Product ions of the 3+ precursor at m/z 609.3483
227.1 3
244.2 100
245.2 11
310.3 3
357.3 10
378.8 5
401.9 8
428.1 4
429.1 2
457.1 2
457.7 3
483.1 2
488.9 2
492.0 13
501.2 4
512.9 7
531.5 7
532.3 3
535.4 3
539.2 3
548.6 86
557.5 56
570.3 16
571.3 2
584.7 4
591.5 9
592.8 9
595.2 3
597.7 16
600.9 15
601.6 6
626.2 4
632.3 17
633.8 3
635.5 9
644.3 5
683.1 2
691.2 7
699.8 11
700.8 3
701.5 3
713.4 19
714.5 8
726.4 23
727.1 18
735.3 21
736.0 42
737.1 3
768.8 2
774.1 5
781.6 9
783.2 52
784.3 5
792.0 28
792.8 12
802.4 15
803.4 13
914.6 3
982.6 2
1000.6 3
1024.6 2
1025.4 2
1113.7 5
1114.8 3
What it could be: {"[TMT6plex]-GLMLGTPTLVGEALPQ": "99%"}
Bond coverage: 9 of 15
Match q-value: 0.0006
Taxon: Paratrimastix pyriformis
Residues whose order the peaks leave open: G1-M3, L4-G5, P7-T8, V10-G11, P15-Q16
Annotated peaks: y2 244.2, y3 357.3, y7 713.4, y10 1024.6, b3 531.5, b5 701.5, b6 802.4, b8 1000.6, b9 1113.7, b11(2+) 635.5, b12(2+) 699.8, b13(2+) 735.3, b14(2+) 792.0, b8-H2O(2+) 492.0, b9-H2O(2+) 548.6, b13-H2O(2+) 726.4, b14-H2O(2+) 783.2, y5 or b9(2+) 557.5, b3+i 532.3, y7+i 714.5, b9+i 1114.8

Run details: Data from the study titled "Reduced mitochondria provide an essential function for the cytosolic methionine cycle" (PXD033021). The sample was obtained from Paratrimastix pyriformis. Conditions of this sample: material: cells; tmt channels: differential centrifugation subcellular fractions (LOPIT). The protease here was trypsin. The fragmentation method was CID, and the measurements were made on Orbitrap Fusion. MS2 resolution: low (0.5 m/z tolerance).